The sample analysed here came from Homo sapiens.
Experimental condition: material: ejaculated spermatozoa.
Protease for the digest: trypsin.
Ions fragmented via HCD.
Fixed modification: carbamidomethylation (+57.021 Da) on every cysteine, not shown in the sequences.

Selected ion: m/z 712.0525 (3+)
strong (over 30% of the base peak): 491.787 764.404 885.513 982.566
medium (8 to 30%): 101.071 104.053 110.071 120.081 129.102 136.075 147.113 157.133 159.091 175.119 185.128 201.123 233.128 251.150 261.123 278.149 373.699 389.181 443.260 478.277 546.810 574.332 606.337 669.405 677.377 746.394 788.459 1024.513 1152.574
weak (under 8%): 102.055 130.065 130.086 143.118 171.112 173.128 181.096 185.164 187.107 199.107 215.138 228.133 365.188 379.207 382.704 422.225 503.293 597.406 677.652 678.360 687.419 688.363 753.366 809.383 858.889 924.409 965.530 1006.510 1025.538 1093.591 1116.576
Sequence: IHGAVQASPYQPPTLASLQR
ID confidence: 99%
Alternative assignments: none
Modifications: none; Calculated mass: 2133.1331 Da; Error: +1.2 ppm; Matched intensity: 80%; Cleavages seen: 14 of 19; From protein: Dual specificity protein phosphatase 13B (DUSP13B, Q9UII6); Precursor neutral mass: 2133.136 Da
Ions assigned:
101.071 imm(Q)
110.071 imm(H)
136.075 imm(Y)
143.118 internal-AV-CO
157.133 internal-LA-CO
171.112 internal-AV
173.128 internal-SL-CO
175.119 y1+
181.096 internal-PT-H2O
185.128 internal-LA
199.107 internal-PT
201.123 internal-SL
215.138 internal-TL
228.133 internal-VQ
233.128 internal-PY-CO
251.150 b2+
261.123 internal-PY
373.699 b8-H2O++
379.207 b4+
382.704 b8++
389.181 internal-PYQ
422.225 b9-H2O++
443.260 y8++
478.277 b5+
491.787 y9++
503.293 y4+
546.810 y10-H2O++
574.332 y5+
606.337 b6+
669.405 y6-H2O+
677.377 b7+
687.419 y6+
746.394 b8-H2O+
764.404 b8+
788.459 y7+
885.513 y8+
965.530 y9-NH3+
982.566 y9+
1006.510 b10-H2O+
1024.513 b10+
1093.591 y10-NH3+
1152.574 b11+